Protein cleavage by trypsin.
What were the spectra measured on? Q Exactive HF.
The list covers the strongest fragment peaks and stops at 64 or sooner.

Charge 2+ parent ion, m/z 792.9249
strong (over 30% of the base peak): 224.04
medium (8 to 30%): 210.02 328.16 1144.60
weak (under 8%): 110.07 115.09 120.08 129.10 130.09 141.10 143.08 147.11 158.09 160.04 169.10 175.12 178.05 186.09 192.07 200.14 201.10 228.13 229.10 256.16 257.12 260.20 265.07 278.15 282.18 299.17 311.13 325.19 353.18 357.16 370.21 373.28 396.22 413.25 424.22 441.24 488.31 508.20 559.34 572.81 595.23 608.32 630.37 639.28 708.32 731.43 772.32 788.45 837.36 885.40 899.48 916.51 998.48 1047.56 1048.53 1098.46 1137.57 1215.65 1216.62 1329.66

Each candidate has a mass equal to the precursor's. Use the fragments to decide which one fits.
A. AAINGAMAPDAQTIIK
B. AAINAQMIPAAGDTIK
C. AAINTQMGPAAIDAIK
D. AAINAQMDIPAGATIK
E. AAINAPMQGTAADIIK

E, that is, AAINAPMQGTAADIIK. b and y ions that find a matching peak: 10 for A, 11 for B, 10 for C, 11 for D and 19 for E.

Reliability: 0.99
Fragment matches:
ion	m/z
a2	115.09
y1-H2O	129.10
y1-NH3	130.09
b2	143.08
y1	147.11
b3	256.16
y2	260.20
internal-AIN	299.17
b4-NH3	353.18
internal-PMQ	357.16
b4	370.21
y3	373.28
internal-INAP	396.22
a5	413.25
b5-NH3	424.22
b5	441.24
y4	488.31
y5	559.34
y11++	572.81
y12++	608.32
y6	630.37
y7	731.43
y8	788.45
y9-NH3	899.48
y9	916.51
y10	1047.56
y11	1144.60
y12	1215.65
y13	1329.66
Likely interfering peptide: NLNM[+15.9949]NFELSDDMK (2+, m/z 793.84): b2 228.13, y2 278.15, y4 508.20, y5 595.23, y6 708.32, y7 837.36